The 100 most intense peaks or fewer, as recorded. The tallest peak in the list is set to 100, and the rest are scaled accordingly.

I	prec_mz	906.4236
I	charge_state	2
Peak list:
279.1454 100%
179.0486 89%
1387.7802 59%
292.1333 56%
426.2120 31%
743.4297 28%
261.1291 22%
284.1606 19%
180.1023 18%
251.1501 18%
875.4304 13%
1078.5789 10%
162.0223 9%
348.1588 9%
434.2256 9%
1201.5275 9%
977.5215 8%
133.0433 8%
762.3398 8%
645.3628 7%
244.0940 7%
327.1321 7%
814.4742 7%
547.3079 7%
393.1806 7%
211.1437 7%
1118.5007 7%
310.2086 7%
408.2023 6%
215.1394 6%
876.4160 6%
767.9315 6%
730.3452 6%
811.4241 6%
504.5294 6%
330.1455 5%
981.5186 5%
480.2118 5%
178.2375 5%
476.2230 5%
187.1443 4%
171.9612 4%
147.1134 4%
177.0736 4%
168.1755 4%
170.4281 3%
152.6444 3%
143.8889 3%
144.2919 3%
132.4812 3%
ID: LM[Oxidation]SLGDEINETLSTLC[Carbamidomethyl] [firm, 99%]
Calculated mass: 1810.8329 Da; Explained intensity: 36%; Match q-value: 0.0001
Annotated peaks: 179.05 y1 | 292.13 y2 | 393.18 y3 | 480.21 y4 | 261.13 b2 | 348.16 b3 | 762.34 b7 | 1118.50 b10 | 284.16 b3-CH4SO | 330.15 b3-H2O | 811.42 b8-CH4SO | 1201.53 b11-H2O | 133.04 imm. C(cam)

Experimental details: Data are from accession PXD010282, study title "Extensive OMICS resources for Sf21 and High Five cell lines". Species listed for the study: Spodoptera frugiperda and Trichoplusia ni. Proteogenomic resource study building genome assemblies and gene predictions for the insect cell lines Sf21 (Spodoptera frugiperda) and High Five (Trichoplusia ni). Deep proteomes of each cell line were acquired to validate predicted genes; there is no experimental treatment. Recorded for this sample: strain: High Five; material: cells; extract: tryptic peptides, high pH reversed-phase prefractionated; method: MaxQuant Andromeda peak list, HCD FTMS. Digested with trypsin. Multiply charged fragments may be listed at their singly charged m/z, since the data were charge-deconvoluted.